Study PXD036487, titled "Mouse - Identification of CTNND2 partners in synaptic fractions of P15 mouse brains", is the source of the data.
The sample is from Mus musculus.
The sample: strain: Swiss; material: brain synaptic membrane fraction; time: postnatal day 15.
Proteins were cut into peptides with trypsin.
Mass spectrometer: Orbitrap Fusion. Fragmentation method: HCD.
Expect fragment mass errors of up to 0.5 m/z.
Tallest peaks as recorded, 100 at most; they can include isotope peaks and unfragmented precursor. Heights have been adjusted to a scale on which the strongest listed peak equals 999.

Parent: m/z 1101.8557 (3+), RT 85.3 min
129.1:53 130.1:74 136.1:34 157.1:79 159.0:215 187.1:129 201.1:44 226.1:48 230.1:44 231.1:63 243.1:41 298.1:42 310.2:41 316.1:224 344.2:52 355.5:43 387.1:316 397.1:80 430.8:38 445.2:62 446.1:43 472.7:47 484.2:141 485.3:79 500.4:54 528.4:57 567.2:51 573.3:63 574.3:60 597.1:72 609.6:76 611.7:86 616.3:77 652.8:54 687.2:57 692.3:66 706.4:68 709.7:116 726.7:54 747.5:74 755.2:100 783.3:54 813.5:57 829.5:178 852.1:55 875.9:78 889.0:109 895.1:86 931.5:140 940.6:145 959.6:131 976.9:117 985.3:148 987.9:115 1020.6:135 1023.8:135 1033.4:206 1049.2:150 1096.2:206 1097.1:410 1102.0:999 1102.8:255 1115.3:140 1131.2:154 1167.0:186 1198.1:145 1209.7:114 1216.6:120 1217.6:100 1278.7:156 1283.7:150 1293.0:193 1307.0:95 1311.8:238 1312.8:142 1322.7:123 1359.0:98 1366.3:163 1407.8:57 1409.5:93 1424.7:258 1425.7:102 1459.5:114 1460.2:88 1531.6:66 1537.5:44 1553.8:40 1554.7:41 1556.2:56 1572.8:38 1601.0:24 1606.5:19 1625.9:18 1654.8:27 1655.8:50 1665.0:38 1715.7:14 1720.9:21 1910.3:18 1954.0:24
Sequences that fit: {"DAEAWFNEKSKELTTEIDNNIEQ[+0.9840]ISSYK": "moderate", "DAEAWFNEKSKELTTEIDN[+0.9840]NIEQISSYK": "very weak", "DAEAWFNEKSKELTTEIDNN[+0.9840]IEQISSYK": "very weak"}
These differ only in where the modification sits.
From protein: Keratin, type I cytoskeletal 10 (KRT10, P13645)
Protein positions: 335-362
Protein's organism: Homo sapiens
Neutral mass: 3302.545 Da
Annotated peaks for the leading candidate:
m/z 310.2: y2
m/z 397.1: y3
m/z 484.2: y4
m/z 1311.8: y11
m/z 1424.7: y12
m/z 1553.8: y13
m/z 1654.8: y14
m/z 1293.0: y22^2+
m/z 1366.3: y23^2+
m/z 1459.5: y24^2+
m/z 187.1: b2
m/z 316.1: b3
m/z 387.1: b4
m/z 573.3: b5
m/z 875.9: b15^2+
m/z 940.6: b16^2+
m/z 129.1: y1-H2O
m/z 130.1: y1-NH3
m/z 298.1: b3-H2O
m/z 1531.6: b13-NH3
m/z 931.5: b16-H2O^2+
m/z 692.3: a6
m/z 1096.2: prec-H2O^3+
m/z 136.1: immonium Y
m/z 1312.8: y11 M+1
m/z 1425.7: y12 M+1
m/z 1554.7: y13 M+1